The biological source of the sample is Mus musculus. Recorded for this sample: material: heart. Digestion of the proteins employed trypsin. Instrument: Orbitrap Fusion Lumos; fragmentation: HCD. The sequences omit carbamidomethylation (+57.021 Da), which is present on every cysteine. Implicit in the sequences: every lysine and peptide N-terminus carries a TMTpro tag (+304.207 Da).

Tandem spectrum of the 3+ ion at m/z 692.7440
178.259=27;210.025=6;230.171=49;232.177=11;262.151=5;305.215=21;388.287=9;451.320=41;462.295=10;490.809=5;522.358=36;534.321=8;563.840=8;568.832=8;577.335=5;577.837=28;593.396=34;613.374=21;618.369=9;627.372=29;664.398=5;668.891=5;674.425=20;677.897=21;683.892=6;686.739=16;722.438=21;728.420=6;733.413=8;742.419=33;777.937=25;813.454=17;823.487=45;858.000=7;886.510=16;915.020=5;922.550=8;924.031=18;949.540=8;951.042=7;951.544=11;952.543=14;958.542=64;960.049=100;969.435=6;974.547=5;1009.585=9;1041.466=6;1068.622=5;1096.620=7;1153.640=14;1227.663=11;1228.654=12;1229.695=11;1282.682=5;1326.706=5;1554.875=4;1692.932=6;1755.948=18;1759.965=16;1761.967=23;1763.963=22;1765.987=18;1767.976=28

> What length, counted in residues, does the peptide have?
12 residues long.

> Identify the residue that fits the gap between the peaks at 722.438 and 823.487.
The step is 101.049; threonine (T) has residue mass 101.048 and matches it.

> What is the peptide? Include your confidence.
GKEGSSVTEAAK [99%]

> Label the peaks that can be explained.
cleaved tag at 305.215; y1 at 451.320; b3 2+ at 462.295; b4 2+ at 490.809; y2 at 522.358; b5 2+ at 534.321; b6-H2O 2+ at 568.832; b6 2+ at 577.837; y3 at 593.396; b7-H2O 2+ at 618.369; b7 2+ at 627.372; b8-H2O 2+ at 668.891; b8 2+ at 677.897; prec-H2O 3+ at 686.739; y4 at 722.438; b9-H2O 2+ at 733.413; b9 2+ at 742.419; b10 2+ at 777.937; b11 2+ at 813.454; y5 at 823.487; y11 2+ at 858.000; y6 at 922.550; y7 at 1009.585; y8 at 1096.620; y9 at 1153.640; y10 at 1282.682; b10 at 1554.875

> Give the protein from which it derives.
Band 4.1-like protein 3 (Epb41l3, Q9WV92), residues 735 to 746.

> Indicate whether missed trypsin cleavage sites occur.
Count: 1. Location: after K2.

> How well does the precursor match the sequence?
Expected m/z 692.7421; deviation +2.8 ppm.

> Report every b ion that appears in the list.
b3, b4, b5, b6, b7, b8, b9, b10 and b11.